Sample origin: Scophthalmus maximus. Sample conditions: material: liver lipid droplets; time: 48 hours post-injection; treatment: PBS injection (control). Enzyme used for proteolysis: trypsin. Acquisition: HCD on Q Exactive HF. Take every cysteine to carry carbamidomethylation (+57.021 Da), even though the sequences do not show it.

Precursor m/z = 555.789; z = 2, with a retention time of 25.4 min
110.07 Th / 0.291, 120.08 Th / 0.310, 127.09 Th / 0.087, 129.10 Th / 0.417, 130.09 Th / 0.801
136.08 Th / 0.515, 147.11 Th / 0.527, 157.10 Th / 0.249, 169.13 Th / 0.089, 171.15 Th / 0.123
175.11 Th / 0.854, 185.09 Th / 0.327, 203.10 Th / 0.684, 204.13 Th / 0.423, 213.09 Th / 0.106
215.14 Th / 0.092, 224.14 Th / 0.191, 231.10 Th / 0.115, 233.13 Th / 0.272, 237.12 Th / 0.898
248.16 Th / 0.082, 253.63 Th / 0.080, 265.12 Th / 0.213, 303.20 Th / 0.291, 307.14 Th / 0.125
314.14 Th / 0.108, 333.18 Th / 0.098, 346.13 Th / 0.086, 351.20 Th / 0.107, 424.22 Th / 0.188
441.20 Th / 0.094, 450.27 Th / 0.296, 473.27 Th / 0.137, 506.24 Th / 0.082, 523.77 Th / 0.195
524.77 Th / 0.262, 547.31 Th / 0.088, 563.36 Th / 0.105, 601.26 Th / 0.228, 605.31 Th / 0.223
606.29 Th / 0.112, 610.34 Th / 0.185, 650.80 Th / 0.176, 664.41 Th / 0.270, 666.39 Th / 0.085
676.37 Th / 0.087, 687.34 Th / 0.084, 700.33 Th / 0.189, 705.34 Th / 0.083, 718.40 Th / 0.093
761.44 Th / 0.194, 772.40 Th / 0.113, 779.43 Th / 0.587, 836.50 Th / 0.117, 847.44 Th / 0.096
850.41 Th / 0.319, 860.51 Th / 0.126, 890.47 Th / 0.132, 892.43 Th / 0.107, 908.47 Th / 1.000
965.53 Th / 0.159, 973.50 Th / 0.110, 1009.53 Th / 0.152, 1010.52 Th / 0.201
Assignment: TTEDTLFVGK
Confidence: 0.99
Molecular formula: C49H79N11O18 | Explained intensity: 52% | Bond coverage: 9 of 9 | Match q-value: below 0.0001
Labelled peaks:
110.07 Th / 0.291 unknown, 120.08 Th / 0.310 F immonium, 127.09 Th / 0.087 unknown, 129.10 Th / 0.417 y1-H2O, 130.09 Th / 0.801 y1-NH3
136.08 Th / 0.515 unknown, 147.11 Th / 0.527 y1, 157.10 Th / 0.249 VG internal, 169.13 Th / 0.089 unknown, 171.15 Th / 0.123 unknown
175.11 Th / 0.854 a2, 185.09 Th / 0.327 b2-H2O, 203.10 Th / 0.684 b2, 204.13 Th / 0.423 y2, 213.09 Th / 0.106 TE-H2O internal
215.14 Th / 0.092 TL internal, 224.14 Th / 0.191 unknown, 231.10 Th / 0.115 TE internal, 233.13 Th / 0.272 unknown, 237.12 Th / 0.898 unknown
248.16 Th / 0.082 unknown, 253.63 Th / 0.080 unknown, 265.12 Th / 0.213 unknown, 303.20 Th / 0.291 y3, 307.14 Th / 0.125 unknown
314.14 Th / 0.108 b3-H2O, 333.18 Th / 0.098 unknown, 346.13 Th / 0.086 TED internal, 351.20 Th / 0.107 unknown, 424.22 Th / 0.188 unknown
441.20 Th / 0.094 unknown, 450.27 Th / 0.296 y4, 473.27 Th / 0.137 unknown, 506.24 Th / 0.082 unknown, 523.77 Th / 0.195 unknown
524.77 Th / 0.262 unknown, 547.31 Th / 0.088 unknown, 563.36 Th / 0.105 y5, 601.26 Th / 0.228 unknown, 605.31 Th / 0.223 unknown
606.29 Th / 0.112 unknown, 610.34 Th / 0.185 unknown, 650.80 Th / 0.176 unknown, 664.41 Th / 0.270 y6, 666.39 Th / 0.085 unknown
676.37 Th / 0.087 unknown, 687.34 Th / 0.084 unknown, 700.33 Th / 0.189 unknown, 705.34 Th / 0.083 unknown, 718.40 Th / 0.093 unknown
761.44 Th / 0.194 unknown, 772.40 Th / 0.113 unknown, 779.43 Th / 0.587 y7, 836.50 Th / 0.117 unknown, 847.44 Th / 0.096 unknown
850.41 Th / 0.319 unknown, 860.51 Th / 0.126 unknown, 890.47 Th / 0.132 y8-H2O, 892.43 Th / 0.107 unknown, 908.47 Th / 1.000 y8
965.53 Th / 0.159 unknown, 973.50 Th / 0.110 unknown, 1009.53 Th / 0.152 y9, 1010.52 Th / 0.201 unknown